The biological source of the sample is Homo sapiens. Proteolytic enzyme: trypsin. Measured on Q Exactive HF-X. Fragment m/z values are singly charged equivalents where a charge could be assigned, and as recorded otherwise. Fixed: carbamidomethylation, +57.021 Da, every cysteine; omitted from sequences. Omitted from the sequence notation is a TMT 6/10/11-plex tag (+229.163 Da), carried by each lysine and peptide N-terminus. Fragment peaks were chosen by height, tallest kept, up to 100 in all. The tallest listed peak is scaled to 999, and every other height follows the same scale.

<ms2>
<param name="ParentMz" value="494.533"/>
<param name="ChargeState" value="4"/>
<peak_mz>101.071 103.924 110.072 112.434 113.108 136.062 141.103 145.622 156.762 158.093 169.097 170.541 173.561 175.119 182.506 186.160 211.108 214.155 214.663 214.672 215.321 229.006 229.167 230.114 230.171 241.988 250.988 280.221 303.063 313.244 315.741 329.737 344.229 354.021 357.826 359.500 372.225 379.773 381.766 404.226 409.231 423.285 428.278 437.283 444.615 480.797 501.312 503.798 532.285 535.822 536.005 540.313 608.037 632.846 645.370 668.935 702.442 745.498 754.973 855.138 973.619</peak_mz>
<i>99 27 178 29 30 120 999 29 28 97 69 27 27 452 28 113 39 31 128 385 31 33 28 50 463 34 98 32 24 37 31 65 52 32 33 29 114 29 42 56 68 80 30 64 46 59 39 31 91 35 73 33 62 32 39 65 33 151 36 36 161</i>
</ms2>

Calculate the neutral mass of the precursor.
With 1.00728 as the proton mass, (m/z − 1.00728) × 4 = 1974.103 Da.

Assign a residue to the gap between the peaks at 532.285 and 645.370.
Gap of 113.085 observed, consistent with residue mass 113.084 for leucine or isoleucine (L/I).

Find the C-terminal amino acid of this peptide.
Arginine, i.e. R.

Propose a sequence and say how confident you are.
KASQQSNQIQTQR (prob. 99%)

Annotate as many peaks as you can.
y1 = 175.119, y3 = 404.226, y4 = 532.285, y5 = 645.370, b2++ = 329.737, b3 = 745.498, b4++ = 437.283, b5++ = 501.312, y1-NH3 = 158.093, b4-H2O++ = 428.278, b6-H2O++ = 535.822, imm. Q = 101.071, intact tag = 230.171

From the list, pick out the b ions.
b2, b3, b4 and b5.